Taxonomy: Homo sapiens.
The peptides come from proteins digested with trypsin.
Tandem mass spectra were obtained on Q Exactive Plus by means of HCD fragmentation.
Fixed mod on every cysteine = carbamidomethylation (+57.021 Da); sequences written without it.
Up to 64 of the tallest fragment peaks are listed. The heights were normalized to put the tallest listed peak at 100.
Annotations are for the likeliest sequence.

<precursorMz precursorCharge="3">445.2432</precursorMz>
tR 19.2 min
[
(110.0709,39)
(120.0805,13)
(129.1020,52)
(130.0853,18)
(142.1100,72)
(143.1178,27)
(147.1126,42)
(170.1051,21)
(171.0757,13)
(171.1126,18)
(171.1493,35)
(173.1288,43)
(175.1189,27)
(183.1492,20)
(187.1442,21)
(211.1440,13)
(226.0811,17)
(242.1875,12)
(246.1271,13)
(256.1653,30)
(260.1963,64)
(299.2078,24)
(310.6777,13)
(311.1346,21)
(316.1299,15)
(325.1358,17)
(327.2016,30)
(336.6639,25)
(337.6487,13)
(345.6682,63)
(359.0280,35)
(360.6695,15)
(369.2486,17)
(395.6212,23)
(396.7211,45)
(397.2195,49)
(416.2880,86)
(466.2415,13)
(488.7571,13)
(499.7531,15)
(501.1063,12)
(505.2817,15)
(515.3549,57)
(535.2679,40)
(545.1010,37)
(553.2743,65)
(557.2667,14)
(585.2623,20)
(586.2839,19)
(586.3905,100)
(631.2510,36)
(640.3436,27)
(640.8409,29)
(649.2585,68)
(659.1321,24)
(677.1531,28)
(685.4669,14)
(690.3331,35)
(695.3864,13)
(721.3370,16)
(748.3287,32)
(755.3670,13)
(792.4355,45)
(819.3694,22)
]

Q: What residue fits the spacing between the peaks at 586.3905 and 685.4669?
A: For a gap of 99.0764, the match is valine (V), with residue mass 99.0684.

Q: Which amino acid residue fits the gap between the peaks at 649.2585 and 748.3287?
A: gap=99.0702; residue=valine (V); residue mass=99.0684

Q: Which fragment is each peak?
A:
129.1020: y1-H2O
130.0853: y1-NH3
147.1126: y1
242.1875: y2-H2O
256.1653: internal VGV
260.1963: y2
316.1299: b5-H2O^2+
325.1358: b5^2+
327.2016: internal VAVG
369.2486: internal VGVI
416.2880: y4
515.3549: y5
585.2623: b5-CH4SO
586.3905: y6
631.2510: b5-H2O
649.2585: b5
685.4669: y7
748.3287: b6
755.3670: b7-CH4SO
819.3694: b7

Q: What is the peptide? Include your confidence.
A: DM(+15.99)RQ(+0.98)TVAVGVIK (0.95)

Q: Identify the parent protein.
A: Elongation factor 1-alpha 1 (EEF1A1, P68104), residues 428 to 439 (shared; other genes: 2).

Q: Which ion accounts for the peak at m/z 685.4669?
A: The peak at m/z 685.4669 comes from y7, that is, the last 7 residues (VAVGVIK), charge 1+.